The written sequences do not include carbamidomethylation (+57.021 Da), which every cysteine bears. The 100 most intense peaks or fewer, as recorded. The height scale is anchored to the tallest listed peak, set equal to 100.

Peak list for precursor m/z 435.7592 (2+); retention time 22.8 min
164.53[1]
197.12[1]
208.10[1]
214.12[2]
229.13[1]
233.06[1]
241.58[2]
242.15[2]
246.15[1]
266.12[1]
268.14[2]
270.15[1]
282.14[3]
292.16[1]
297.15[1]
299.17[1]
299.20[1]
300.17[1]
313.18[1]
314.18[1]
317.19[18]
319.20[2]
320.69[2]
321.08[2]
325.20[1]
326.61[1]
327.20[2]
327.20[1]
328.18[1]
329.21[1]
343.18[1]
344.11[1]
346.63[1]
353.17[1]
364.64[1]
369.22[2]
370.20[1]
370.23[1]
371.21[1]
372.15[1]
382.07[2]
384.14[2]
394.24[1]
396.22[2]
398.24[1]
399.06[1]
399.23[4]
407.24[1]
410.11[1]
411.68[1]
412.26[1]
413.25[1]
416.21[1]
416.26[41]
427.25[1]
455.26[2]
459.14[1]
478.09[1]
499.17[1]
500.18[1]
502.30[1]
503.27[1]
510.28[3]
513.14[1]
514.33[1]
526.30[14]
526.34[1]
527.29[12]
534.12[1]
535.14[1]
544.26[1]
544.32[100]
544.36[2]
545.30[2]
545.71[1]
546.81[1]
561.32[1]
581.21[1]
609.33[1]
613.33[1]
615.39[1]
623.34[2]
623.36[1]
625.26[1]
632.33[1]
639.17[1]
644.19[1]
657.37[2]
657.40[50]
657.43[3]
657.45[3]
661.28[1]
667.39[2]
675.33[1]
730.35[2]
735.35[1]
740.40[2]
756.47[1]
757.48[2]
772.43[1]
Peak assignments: 246.15 y2 +AR, 317.19 y3 +A, 416.26 y4 +V, 544.32 y5 +Q, 657.40 y6 +I, 329.21 y6^2, 756.47 y7 +V, 407.24 y8^2 +G, 214.12 b3 +GGV, 327.20 b4 +I, 455.26 b5 +Q, 229.13 y2-17, 300.17 y3-17, 399.23 y4-17, 527.29 y5-17, 320.69 y6-17^2, 427.25 parent-17^2, 412.26 int. IQVA
Top candidate: GGVIQVAAR, probability 99%
PTMs: none
Precursor mass error: -5.1 ppm
Matched intensity: 67%
Cleavages seen: 7 of 8
From protein: Multidrug resistance efflux pump (CCNA_02174, A0A0H3CA08)
Residues: 62-70
Precursor neutral mass: 869.504 Da
Cleavage: one end was not made by the enzyme

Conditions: Taxonomy: Caulobacter vibrioides NA1000. Sample details: strain: NA1000; medium: PYE. The proteins underwent trypsin digestion. Instrument used: timsTOF Pro.